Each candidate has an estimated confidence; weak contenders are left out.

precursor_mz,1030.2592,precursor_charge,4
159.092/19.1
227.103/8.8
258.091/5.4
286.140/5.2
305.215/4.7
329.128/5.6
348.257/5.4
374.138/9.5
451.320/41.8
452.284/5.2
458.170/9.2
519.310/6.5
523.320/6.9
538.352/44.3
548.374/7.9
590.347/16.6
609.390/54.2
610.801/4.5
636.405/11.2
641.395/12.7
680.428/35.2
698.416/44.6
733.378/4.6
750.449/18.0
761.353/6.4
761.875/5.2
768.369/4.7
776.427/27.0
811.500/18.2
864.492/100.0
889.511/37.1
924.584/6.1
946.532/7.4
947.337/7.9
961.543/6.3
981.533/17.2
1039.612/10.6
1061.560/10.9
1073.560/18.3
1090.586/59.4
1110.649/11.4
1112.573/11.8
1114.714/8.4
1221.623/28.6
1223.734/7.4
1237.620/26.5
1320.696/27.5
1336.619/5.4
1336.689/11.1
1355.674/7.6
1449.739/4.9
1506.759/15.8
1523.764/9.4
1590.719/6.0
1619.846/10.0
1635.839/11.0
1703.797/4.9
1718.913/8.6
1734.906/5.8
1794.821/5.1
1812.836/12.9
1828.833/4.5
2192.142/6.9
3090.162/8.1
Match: [TMTpro]-FALNNPEMVEGLVLM[Oxidation]NVNPC[Carbamidomethyl]AEGWMDWAASK[TMTpro]
Reliability: confident, 98%
Precursor mass error: +0.2 ppm; Matched intensity: 62%; Bonds covered: 22 of 30; Residues whose order the peaks leave open: L14-V17, P19-E22, G23-W24, D26-W27
Peak annotations: imm. W at 159.092 | internal PE at 227.103 | internal PC[Carbamidomethyl] at 258.091 | internal VEG at 286.140 | whole tag at 305.215 | internal PC[Carbamidomethyl]A at 329.128 | y1 at 451.320 | b1 at 452.284 | internal PC[Carbamidomethyl]AE at 458.170 | b2 at 523.320 | y2 at 538.352 | y3 at 609.390 | b3 at 636.405 | y4 at 680.428 | b4 at 750.449 | b5 at 864.492 | b6 at 961.543 | y6 at 981.533 | b7-NH3 at 1073.560 | b7 at 1090.586 | y7 at 1112.573 | b8 at 1221.623 | b9 at 1320.696 | y9 at 1355.674 | b10 at 1449.739 | b11 at 1506.759 | b12 at 1619.846 | b13 at 1718.913 | y13-H2O at 1794.821 | y13 at 1812.836 | b17 at 2192.142

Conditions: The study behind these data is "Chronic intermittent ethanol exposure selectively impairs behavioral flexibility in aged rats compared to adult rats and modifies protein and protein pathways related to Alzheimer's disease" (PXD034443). Organism(s): Rattus norvegicus. Recorded for this sample: material: hippocampus; time: aged (70 weeks old at start); tmt mix: ethanol gavage and water gavage rats; fraction: 8. Digestion: trypsin. MS instrument: Q Exactive HF.